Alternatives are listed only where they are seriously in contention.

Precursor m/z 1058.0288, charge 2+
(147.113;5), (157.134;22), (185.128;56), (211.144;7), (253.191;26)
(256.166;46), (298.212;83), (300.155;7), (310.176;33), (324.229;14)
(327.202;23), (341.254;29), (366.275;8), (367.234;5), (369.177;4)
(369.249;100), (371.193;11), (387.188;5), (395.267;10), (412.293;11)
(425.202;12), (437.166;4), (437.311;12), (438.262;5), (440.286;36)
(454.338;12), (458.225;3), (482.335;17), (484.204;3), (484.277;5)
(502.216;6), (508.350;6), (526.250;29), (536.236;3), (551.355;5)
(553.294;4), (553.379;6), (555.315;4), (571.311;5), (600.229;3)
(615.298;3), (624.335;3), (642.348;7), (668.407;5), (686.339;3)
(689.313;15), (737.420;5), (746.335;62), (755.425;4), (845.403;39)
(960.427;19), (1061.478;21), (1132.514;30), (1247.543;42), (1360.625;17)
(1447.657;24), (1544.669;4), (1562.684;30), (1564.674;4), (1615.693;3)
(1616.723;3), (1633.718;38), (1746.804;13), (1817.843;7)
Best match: LAIALADSLDATDVGYTDYK
Match probability: 0.99
Explained intensity: 77% | Stretches of unproven order: L1-A2
Peaks accounted for:
mz,ion
147.113,y1
310.176,y2
425.202,y3
526.250,y4
689.313,y5
746.335,y6
845.403,y7
960.427,y8
1061.478,y9
1132.514,y10
1247.543,y11
1360.625,y12
1447.657,y13
1562.684,y14
1633.718,y15
1746.804,y16
1817.843,y17
185.128,b2
298.212,b3
369.249,b4
482.335,b5
755.425,b8
1544.669,y14-H2O
737.420,b8-H2O
157.134,a2
341.254,a4
454.338,a5
256.166,int(AIA)
300.155,int(LAD)
371.193,int(ALAD)
387.188,int(LADS)
437.166,int(GYTD)

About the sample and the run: Material from Verticillium dahliae JR2 was analysed. Mycelium grown 5 days in potato dextrose medium; protein extraction, GFP-Trap agarose pull-down, chloroform-methanol extraction, trypsin digest with RapiGest, StageTip cleanup; nanoLC-MS/MS on Q Exactive HF (HCD), MaxQuant/Perseus label-free analysis. Sample details: strain: JR2; material: mycelium; medium: potato dextrose medium; time: 5 days growth; extract: GFP-Trap pull-down eluate. Enzymatic digestion was performed using trypsin. The peptides were measured on Q Exactive HF. Note that fragments of known charge are reported as if singly charged.